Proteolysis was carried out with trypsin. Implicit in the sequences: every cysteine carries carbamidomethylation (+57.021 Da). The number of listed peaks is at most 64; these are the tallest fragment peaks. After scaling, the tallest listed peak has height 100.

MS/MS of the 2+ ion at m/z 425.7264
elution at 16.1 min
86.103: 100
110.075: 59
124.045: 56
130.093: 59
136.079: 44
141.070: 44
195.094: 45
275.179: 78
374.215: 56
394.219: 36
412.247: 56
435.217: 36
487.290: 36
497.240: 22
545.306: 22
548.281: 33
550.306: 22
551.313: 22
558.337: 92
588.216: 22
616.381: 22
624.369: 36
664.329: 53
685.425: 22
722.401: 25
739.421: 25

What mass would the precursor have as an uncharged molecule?
849.438 Da, the result of (m/z minus 1.00728) times 2.

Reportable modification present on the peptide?
No modification to report.

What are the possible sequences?
EYALAQR (firm, 98%)

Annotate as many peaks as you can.
  558.337 y5
  374.215 y3
  487.290 y4
  548.281 b5

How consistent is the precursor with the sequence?
The expected m/z is 425.7245, making the error +4.4 ppm.

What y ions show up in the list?
y3, y4 and y5.

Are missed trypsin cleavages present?
No missed cleavages.